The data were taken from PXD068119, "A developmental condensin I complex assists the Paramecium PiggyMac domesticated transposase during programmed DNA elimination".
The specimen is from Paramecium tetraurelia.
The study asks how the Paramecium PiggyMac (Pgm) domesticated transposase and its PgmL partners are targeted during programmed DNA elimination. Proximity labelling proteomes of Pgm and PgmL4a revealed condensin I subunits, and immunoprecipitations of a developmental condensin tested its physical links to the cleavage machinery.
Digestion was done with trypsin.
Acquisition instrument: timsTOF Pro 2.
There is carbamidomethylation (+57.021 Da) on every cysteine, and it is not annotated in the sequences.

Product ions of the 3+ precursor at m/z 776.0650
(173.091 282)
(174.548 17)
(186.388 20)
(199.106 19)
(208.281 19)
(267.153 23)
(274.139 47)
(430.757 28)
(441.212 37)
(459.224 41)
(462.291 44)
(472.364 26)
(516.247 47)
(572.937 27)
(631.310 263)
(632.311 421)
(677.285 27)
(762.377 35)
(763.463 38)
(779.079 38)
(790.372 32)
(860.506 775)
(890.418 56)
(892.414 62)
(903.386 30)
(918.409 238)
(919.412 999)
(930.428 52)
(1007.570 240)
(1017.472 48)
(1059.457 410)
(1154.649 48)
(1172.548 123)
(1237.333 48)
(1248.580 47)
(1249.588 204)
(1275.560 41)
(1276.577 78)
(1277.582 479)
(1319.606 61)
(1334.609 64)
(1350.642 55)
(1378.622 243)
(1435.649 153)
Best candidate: AAASQEKDEEIFFPTTVTLTK
ID confidence: 90%
Monoisotopic mass: 2325.1740 Da
Precursor mass error: -0.4 ppm
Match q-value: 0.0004
Neutral mass: 2325.173 Da
Residues whose order the peaks leave open: A1-E9, T15-V17, T18-K21
Peak annotations:
(173.091 282) (?)
(174.548 17) (?)
(186.388 20) (?)
(199.106 19) (?)
(208.281 19) (?)
(267.153 23) (?)
(274.139 47) (?)
(430.757 28) (y8^2)
(441.212 37) (?)
(459.224 41) (?)
(462.291 44) (y4)
(472.364 26) (?)
(516.247 47) (?)
(572.937 27) (?)
(631.310 263) (?)
(632.311 421) (?)
(677.285 27) (?)
(762.377 35) (?)
(763.463 38) (y7)
(779.079 38) (?)
(790.372 32) (?)
(860.506 775) (y8)
(890.418 56) (?)
(892.414 62) (?)
(903.386 30) (?)
(918.409 238) (?)
(919.412 999) (?)
(930.428 52) (b9)
(1007.570 240) (y9)
(1017.472 48) (?)
(1059.457 410) (b10)
(1154.649 48) (y10)
(1172.548 123) (b11)
(1237.333 48) (?)
(1248.580 47) (?)
(1249.588 204) (?)
(1275.560 41) (?)
(1276.577 78) (?)
(1277.582 479) (?)
(1319.606 61) (b12)
(1334.609 64) (?)
(1350.642 55) (?)
(1378.622 243) (?)
(1435.649 153) (?)